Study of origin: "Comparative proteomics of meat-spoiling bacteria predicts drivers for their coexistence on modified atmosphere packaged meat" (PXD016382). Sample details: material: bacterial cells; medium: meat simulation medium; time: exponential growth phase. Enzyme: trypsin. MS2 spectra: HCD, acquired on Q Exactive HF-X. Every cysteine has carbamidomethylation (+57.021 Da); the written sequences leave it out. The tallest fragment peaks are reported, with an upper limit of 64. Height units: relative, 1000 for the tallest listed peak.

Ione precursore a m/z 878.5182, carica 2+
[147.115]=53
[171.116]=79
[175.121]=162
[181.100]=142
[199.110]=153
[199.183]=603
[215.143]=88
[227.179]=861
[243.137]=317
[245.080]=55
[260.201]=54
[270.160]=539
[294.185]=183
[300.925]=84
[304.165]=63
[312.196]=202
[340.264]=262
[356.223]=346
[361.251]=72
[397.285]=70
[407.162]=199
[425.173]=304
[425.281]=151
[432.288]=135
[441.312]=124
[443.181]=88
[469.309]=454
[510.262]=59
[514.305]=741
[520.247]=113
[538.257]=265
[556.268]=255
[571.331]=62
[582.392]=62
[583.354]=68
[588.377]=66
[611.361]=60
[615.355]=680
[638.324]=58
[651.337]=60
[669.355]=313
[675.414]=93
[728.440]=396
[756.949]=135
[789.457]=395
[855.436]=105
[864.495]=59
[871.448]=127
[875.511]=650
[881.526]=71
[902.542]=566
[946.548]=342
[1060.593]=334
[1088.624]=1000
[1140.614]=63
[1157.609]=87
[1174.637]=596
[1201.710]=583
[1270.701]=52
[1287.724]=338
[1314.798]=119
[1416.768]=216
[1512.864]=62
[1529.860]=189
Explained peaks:
b2+	227.179
y4+	514.305
y5+	615.355
y7+	875.511
a2+	199.183
y10+	1174.637
b4+	469.309
y6+	728.440
int(ILE)	356.223
y8+	946.548
y11+	1287.724
y9+	1060.593
int(LE)	243.137
b3+	340.264
y12+	1416.768
int(ITP)	312.196
y13+	1529.860
int(ITP-H2O)	294.185
y1+	175.121
int(TP)	199.110
int(ITPI)	425.281
int(TP-H2O)	181.100
a4+	441.312
int(IT)	215.143
y10-NH3+	1157.609
int(TP-CO)	171.116
b8+	881.526
y2+	304.165
b5+	582.392
b8-NH3+	864.495
y11-NH3+	1270.701
ID: IILELNNAFITPIER
Estimated confidence: 0.99
Other contenders: none close
Molecular formula: C81H134N20O23
Theoretical neutral mass: 1754.9931 Da
Error: +16.4 ppm
Intensity explained: 59%
Cleavages seen: 12 of 14
Measured neutral mass: 1755.022 Da
Residues the ladder does not order: P12-I13